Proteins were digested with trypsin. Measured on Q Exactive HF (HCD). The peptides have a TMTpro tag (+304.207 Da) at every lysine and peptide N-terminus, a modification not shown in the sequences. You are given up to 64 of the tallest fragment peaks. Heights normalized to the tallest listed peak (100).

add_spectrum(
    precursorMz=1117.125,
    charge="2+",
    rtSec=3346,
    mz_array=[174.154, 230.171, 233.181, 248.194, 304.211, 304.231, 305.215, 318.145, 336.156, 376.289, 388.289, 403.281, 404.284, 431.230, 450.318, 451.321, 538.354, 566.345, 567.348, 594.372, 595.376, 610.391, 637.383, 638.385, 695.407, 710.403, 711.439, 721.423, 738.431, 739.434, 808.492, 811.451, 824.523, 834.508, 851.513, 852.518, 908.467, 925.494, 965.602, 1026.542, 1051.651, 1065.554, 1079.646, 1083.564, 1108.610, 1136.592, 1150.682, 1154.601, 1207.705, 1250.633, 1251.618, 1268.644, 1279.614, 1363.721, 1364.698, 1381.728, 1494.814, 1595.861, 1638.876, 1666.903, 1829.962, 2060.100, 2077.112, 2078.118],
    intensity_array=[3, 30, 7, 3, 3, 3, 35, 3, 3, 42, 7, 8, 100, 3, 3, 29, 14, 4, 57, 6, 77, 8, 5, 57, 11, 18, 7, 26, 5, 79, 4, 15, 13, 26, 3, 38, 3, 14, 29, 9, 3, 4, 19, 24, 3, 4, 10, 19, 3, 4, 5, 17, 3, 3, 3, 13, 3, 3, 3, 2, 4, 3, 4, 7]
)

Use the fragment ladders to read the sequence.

Precursor m/z 1117.125 at 2+ works out to 2232.235 Da neutral mass.

For the y series, read from the C-terminus and start from water plus a proton (19.018):
y1 451.321: +432.303 = K(+304.21)
y2 538.354: +87.033 = S
y3 595.376: +57.022 = G
y4 710.403: +115.027 = D
y5 811.451: +101.048 = T
y6 925.494: +114.043 = N
y7 1026.542: +101.048 = T
y8 1083.564: +57.022 = G
y9 1154.601: +71.037 = A
y10 1268.644: +114.043 = N
y11 1381.728: +113.084 = L/I
y12 1494.814: +113.086 = L/I
y13 1595.861: +101.047 = T
y14 1666.903: +71.042 = A
y15 1829.962: +163.059 = Y
From: last y ion; to: whole peptide (MH+); difference: 403.28 = V with the terminal +304.21

Stepping through the b ions from the N-terminus, beginning from a proton (1.007):
b1 404.284: +403.277 = V with the terminal +304.21
b2 567.348: +163.064 = Y
b3 638.385: +71.037 = A
b4 739.434: +101.049 = T
b5 852.518: +113.084 = L/I
b6 965.602: +113.084 = L/I
b7 1079.646: +114.044 = N
b8 1150.682: +71.036 = A
b9 1207.705: +57.023 = G
b(n) 1638.876: +431.171 = a gap, not read here
From the final b ion to the whole peptide (MH+ minus water): 576.36 = a gap, not read here

The sequence assigned to this spectrum is VYATILNAGTNTDGSK, and its computed mass is 2232.225 Da. These steps cannot tell L from I.

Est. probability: 0.99
Peak labels:
451.321: y1
538.354: y2
595.376: y3
710.403: y4
811.451: y5
925.494: y6
1026.542: y7
1083.564: y8
1154.601: y9
1268.644: y10
1381.728: y11
1494.814: y12
1595.861: y13
1666.903: y14
1829.962: y15
404.284: b1
567.348: b2
638.385: b3
739.434: b4
852.518: b5
965.602: b6
1079.646: b7
1150.682: b8
1207.705: b9
1638.876: b13
908.467: y6-NH3
1065.554: y8-H2O
1136.592: y9-H2O
1250.633: y10-H2O
1251.618: y10-NH3
1363.721: y11-H2O
1364.698: y11-NH3
721.423: b4-H2O
834.508: b5-H2O
376.289: a1
610.391: a3
711.439: a4
824.523: a5
1051.651: a7
1108.610: prec-NH3^2
318.145: int. YAT-H2O
336.156: int. YAT
305.215: whole tag